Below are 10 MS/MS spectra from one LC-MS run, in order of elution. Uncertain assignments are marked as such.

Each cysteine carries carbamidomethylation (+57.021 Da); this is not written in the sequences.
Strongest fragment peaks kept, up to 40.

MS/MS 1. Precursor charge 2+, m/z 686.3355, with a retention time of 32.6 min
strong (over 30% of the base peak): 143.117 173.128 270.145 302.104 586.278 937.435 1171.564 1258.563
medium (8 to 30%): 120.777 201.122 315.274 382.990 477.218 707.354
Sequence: ISSFETDTSEKK [good]
PTMs: none
From protein: LiaF transmembrane domain-containing protein (BSQ49_08880, A0A3S6QQF1)
Protein's organism: Liquorilactobacillus hordei
Neutral mass: 1370.656 Da
Peak assignments:
- 173.128: a2+
- 937.435: y8+
- 1171.564: y10+
- 1258.563: y11+
- 270.145: b3-H2O+
- 586.278: y10++
- 707.354: y6+
- 201.122: b2+

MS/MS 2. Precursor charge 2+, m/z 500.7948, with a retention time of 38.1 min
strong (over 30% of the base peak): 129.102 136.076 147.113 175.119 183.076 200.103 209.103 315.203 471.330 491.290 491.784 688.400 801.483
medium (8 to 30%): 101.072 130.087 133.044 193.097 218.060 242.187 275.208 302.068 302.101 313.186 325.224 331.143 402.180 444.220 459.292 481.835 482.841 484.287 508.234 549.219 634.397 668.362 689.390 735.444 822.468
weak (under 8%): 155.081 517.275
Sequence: AQLTQAQLK [fair]
Neutral mass: 999.575 Da
Peak assignments:
- 129.102: y1-H2O+
- 200.103: b2+
- 801.483: y7+
- 688.400: y6+
- 491.784: prec-H2O++
- 147.113: y1+
- 183.076: b2-NH3+
- 130.087: y1-NH3+
- 459.292: y4+
- 101.072: Imm-Q
- 242.187: y2-H2O+
- 313.186: b3+

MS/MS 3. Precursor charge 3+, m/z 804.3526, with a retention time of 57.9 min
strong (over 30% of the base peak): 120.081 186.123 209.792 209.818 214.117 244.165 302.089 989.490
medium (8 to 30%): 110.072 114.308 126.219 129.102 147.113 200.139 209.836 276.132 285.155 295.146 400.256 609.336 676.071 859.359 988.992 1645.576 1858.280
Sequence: unassigned
Neutral mass: 2410.036 Da

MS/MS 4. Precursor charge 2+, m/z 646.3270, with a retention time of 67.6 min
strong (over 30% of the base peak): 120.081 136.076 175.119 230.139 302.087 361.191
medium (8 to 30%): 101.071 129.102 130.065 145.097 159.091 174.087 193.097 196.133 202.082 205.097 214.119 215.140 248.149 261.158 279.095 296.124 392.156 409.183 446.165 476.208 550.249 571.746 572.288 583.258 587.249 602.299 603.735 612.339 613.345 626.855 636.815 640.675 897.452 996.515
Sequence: none found
Neutral mass: 1290.639 Da

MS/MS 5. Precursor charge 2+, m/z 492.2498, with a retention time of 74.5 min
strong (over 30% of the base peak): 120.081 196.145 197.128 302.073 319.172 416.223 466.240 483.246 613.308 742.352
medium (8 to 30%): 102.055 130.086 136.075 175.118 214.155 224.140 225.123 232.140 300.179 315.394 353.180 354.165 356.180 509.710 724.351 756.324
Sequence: no peptide assigned
Neutral mass: 982.485 Da

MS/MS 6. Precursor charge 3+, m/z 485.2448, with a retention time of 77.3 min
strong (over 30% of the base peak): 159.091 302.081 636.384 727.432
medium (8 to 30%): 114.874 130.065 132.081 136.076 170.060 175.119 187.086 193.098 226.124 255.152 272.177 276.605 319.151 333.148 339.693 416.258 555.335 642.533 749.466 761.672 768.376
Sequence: unassigned
Neutral mass: 1452.713 Da

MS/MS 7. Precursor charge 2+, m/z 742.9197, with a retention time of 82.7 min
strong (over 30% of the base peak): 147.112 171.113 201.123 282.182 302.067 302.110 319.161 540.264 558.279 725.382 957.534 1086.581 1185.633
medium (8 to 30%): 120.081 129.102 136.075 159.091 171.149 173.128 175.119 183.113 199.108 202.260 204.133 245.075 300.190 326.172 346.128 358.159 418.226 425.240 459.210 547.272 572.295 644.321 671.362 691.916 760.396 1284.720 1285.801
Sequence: VTVVEDGALNAVGLK [good]
PTMs: none
From protein: Dihydroorotate dehydrogenase (pyrD, A0A3Q8CCR9)
Protein's organism: Liquorilactobacillus hordei
Neutral mass: 1483.825 Da
Peak assignments:
- 282.182: b3-H2O+
- 1086.581: y11+
- 1185.633: y12+
- 201.123: b2+
- 957.534: y10+
- 147.112: y1+
- 129.102: y1-H2O+
- 183.113: b2-H2O+
- 300.190: b3+
- 1284.720: y13+
- 173.128: a2+

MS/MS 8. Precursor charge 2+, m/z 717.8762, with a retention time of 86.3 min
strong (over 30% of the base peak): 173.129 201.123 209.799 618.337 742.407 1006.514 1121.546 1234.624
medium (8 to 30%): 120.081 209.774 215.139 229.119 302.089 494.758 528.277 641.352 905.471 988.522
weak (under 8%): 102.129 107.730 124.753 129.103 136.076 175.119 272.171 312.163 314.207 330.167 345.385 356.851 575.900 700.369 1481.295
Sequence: ISLRSSSM(ox)REPR [speculative]
Neutral mass: 1433.738 Da
Peak assignments:
- 173.129: a2+
- 1121.546: y9+
- 201.123: b2+
- 1234.624: y10+
- 314.207: b3+
- 175.119: y1+
- 272.171: y2+

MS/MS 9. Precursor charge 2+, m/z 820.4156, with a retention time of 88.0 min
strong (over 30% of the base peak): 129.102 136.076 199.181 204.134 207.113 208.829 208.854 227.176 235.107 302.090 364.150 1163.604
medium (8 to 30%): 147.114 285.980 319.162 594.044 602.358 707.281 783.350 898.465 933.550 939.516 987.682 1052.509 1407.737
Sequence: YAEIDDLFAAAANKK [good]
PTMs: none
From protein: 23S rRNA (Guanosine(2251)-2'-O)-methyltransferase RlmB (BSQ49_02785, A0A3S6QN15)
Protein's organism: Liquorilactobacillus hordei
Neutral mass: 1638.817 Da
Peak assignments:
- 364.150: b3+
- 235.107: b2+
- 207.113: a2+
- 136.076: Imm-Y
- 1163.604: y11+
- 129.102: y1-H2O+
- 147.114: y1+
- 707.281: b6+
- 933.550: y9+
- 602.358: y6+

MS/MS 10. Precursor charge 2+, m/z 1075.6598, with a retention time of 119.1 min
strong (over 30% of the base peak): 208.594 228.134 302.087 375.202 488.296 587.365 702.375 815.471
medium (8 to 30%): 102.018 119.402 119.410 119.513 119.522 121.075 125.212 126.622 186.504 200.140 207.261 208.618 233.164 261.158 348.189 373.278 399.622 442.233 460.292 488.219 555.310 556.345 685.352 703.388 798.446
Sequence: no reliable match
Neutral mass: 2149.305 Da

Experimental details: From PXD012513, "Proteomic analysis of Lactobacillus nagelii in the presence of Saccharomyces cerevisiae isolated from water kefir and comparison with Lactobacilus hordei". Sample details: organism: Liquorilactobacillus hordei; strain: TMW 1.1822; material: whole culture cells; treatment: none (single culture); time: 10 hour; medium: water kefir medium. For digestion, trypsin was used. Instrument: Q Exactive HF; fragmentation: HCD.